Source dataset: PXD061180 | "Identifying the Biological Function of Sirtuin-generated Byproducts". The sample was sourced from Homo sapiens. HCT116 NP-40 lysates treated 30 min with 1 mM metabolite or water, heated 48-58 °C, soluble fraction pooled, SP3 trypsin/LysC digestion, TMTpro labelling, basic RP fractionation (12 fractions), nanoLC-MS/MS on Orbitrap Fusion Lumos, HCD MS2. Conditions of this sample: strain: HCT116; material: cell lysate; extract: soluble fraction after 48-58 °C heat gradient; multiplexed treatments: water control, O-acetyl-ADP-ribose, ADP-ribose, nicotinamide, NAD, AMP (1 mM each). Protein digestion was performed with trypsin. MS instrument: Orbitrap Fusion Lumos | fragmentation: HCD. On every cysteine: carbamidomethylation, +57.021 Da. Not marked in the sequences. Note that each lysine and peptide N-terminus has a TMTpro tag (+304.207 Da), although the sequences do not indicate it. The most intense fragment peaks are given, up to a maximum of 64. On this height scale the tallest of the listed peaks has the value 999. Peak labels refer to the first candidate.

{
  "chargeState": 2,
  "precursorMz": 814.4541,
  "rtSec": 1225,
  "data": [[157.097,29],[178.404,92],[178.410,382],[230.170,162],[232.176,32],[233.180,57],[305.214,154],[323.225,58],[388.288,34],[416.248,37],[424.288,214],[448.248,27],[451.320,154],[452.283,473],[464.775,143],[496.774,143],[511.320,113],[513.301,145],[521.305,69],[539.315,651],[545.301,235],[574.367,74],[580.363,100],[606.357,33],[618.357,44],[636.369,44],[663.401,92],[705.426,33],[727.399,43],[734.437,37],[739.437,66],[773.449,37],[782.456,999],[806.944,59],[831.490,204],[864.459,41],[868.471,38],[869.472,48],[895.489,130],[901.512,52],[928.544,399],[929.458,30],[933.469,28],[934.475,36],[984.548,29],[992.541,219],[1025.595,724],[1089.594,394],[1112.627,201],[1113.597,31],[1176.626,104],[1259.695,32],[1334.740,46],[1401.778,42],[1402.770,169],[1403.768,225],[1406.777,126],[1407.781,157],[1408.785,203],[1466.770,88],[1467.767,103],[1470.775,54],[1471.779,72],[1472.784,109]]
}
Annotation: y1 = 451.320; y2 = 580.363; y3 = 727.399; y5 = 895.489; y5^2 = 448.248; y6 = 992.541; y6^2 = 496.774; y7 = 1089.594; y7^2 = 545.301; y8 = 1176.626; b1 = 452.283; b2 = 539.315; b3 = 636.369; b6 = 901.512; y3-CH4SO = 663.401; y4-CH4SO = 734.437; y5-CH4SO = 831.490; y5-CH4SO^2 = 416.248; y6-CH4SO = 928.544; y6-CH4SO^2 = 464.775; y7-CH4SO = 1025.595; y7-CH4SO^2 = 513.301; y8-CH4SO = 1112.627; b2-H2O = 521.305; b3-H2O = 618.357; b7-CH4SO = 984.548; b8-CH4SO = 1113.597; a1 = 424.288; a2 = 511.320; p-CH4SO^2 = 782.456; cleaved tag = 305.214
Plausible peptides: {"FSPPPAM[Oxidation]EK": 0.99}
Elemental formula: C62[13C]14H120N12[15N]4O20S; Monoisotopic mass: 1626.8937 Da; Precursor error: -0.0 ppm; Bonds covered: 7 of 8; Organism: Homo sapiens; Neutral mass: 1626.894 Da